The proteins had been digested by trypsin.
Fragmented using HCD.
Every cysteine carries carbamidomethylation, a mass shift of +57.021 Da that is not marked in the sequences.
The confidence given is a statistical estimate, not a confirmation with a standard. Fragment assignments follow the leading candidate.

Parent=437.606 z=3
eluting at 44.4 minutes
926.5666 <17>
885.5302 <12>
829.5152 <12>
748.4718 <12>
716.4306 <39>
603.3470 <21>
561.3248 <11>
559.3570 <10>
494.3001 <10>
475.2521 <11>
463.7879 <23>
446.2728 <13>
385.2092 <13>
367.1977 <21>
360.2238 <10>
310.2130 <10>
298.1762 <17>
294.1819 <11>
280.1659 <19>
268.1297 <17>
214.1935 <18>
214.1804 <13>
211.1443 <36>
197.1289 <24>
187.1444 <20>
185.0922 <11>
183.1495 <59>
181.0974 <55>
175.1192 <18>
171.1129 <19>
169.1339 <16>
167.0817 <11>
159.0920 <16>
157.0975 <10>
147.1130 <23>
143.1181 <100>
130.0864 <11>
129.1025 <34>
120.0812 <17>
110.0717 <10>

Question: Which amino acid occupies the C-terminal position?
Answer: Lysine, written K.

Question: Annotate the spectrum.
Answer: y1 +K at 147.1130, y4 +AAA at 360.2238, y5 +D at 475.2521, y6 +K at 603.3470, y7 +I at 716.4306, y8 +I at 829.5152, y9 +P at 926.5666, y9²⁺ at 463.7879, b2 +GL at 171.1129, y1-H2O at 129.1025, y1-NH3 at 130.0864, a2 at 143.1181

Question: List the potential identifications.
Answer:
* GLLTPIIKDAAAK 99%

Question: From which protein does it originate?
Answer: Pyruvate dehydrogenase protein X component, mitochondrial (PDHX, O00330, Homo sapiens), residues 372 to 384.

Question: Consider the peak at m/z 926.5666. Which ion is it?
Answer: The peak at m/z 926.5666 is the ion y9, which here means the last 9 residues (PIIKDAAAK), charge 1+.